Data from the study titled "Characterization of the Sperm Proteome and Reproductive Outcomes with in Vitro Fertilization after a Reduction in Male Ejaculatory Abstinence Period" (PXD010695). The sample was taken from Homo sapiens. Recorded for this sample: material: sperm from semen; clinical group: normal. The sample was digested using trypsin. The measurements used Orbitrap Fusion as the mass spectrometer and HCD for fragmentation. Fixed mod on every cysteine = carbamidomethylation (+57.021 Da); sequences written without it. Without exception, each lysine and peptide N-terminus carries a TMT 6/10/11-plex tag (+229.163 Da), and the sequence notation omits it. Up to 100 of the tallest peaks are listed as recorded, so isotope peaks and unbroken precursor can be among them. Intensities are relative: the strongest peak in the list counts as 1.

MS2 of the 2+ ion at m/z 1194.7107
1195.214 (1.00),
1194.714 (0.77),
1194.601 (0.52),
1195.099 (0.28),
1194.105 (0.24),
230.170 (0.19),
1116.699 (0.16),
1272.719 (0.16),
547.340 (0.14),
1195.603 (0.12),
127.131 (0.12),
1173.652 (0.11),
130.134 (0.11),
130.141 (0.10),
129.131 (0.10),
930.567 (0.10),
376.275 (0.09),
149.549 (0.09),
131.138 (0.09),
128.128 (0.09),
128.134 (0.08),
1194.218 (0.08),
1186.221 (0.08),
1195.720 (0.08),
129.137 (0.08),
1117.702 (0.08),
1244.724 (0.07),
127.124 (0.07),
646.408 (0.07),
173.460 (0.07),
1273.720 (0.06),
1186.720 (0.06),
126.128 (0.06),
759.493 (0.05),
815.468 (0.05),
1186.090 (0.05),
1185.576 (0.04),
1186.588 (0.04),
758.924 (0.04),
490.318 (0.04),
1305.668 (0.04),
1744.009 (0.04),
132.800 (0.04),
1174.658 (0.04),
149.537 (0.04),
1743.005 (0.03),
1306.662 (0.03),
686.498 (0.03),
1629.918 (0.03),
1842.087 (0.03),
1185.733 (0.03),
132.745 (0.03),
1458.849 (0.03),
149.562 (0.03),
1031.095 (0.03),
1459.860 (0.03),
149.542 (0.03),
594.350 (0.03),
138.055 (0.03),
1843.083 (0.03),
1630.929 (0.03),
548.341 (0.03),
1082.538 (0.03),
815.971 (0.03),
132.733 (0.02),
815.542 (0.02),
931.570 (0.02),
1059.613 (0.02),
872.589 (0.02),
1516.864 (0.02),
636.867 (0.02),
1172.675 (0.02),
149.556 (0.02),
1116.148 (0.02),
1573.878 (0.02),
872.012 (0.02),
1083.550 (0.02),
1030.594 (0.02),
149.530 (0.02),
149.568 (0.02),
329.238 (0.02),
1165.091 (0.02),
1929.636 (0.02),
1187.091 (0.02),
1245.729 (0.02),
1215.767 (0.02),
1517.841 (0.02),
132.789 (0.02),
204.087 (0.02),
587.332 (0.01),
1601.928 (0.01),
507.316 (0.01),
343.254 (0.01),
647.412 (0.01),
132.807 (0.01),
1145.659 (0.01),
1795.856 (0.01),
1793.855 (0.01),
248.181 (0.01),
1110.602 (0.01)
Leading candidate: VKEDENVPFLLVGNK, 0.99
PTMs: only the fixed ones; Calculated mass: 2387.4033 Da; Precursor error: +1.5 ppm; Order taken from the database: P8-F9
Ion assignments: 376.275: y1; 490.318: y2; 547.340: y3; 646.408: y4; 759.493: y5; 872.589: y6; 1116.699: y8; 1215.767: y9; 1458.849: y11; 1573.878: y12; 1030.594: y14++; 329.238: b1; 686.498: b2; 815.542: b3; 930.567: b4; 1059.613: b5; 1173.652: b6; 1272.719: b7; 636.867: b7++; 758.924: b9++; 1629.918: b10; 815.468: b10++; 1743.005: b11; 872.012: b11++; 1842.087: b12; 1145.659: a6; 1244.724: a7; 1601.928: a10; 1194.714: p++; 230.170: tag ion; 126.128: reporter ion; 127.124: reporter ion; 127.131: reporter ion; 128.128: reporter ion; 128.134: reporter ion; 129.131: reporter ion; 129.137: reporter ion; 130.134: reporter ion; 130.141: reporter ion; 131.138: reporter ion; 548.341: y3 M+1; 647.412: y4 M+1; 815.971: b10++ M+1; 931.570: b4 M+1; 1031.095: y14++ M+1; 1117.702: y8 M+1; 1174.658: b6 M+1; 1195.214: p++ M+1; 1195.720: p++ M+2; 1245.729: a7 M+1; 1273.720: b7 M+1; 1459.860: y11 M+1; 1630.929: b10 M+1; 1744.009: b11 M+1; 1843.083: b12 M+1